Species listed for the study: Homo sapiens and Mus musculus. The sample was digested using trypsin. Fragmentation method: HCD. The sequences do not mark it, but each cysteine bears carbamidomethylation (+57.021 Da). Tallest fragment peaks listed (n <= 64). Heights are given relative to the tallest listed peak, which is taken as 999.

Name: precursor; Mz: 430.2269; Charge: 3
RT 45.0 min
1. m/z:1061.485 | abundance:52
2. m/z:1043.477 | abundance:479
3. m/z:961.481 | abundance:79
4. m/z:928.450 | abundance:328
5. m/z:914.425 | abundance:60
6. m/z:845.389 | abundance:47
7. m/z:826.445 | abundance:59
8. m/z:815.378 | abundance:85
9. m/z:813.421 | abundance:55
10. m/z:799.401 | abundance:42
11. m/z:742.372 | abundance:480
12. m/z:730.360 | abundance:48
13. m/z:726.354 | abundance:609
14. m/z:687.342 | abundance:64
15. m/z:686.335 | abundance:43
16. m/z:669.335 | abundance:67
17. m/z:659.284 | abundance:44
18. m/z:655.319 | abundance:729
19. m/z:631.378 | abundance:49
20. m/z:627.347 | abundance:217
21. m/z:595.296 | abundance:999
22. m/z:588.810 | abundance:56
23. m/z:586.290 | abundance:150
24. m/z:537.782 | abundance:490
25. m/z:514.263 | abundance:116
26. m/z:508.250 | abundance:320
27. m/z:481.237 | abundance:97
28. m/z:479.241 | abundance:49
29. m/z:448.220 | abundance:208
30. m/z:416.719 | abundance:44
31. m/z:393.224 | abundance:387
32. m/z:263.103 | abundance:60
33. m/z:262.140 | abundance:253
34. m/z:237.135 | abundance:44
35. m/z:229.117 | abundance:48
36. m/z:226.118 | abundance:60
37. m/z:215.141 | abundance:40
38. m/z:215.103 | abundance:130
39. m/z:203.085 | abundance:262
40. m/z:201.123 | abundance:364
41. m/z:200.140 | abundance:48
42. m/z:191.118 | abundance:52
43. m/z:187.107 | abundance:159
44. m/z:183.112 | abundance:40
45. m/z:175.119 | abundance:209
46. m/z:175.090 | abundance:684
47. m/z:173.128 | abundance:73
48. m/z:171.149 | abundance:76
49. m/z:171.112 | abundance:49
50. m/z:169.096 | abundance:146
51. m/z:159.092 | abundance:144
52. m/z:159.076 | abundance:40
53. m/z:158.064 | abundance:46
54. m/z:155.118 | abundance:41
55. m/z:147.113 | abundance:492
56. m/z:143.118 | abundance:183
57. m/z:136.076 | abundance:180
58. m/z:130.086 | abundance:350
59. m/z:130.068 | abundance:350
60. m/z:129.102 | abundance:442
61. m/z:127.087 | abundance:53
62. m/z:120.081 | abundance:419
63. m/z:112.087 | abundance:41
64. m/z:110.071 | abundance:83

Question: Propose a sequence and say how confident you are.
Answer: VDLERLDWDK
ID confidence: 0.90

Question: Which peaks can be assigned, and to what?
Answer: R-NH3 immonium 112.09 | y1-H2O 129.10 | y1-NH3 130.09 | y1 147.11 | W immonium 159.09 | a2 187.11 | b2 215.10 | y2 262.14 | y6++ 416.72 | y3 448.22 | y7++ 481.24 | b8++ 514.26 | y8++ 537.78 | y9-H2O++ 586.29 | y9++ 595.30 | y7 961.48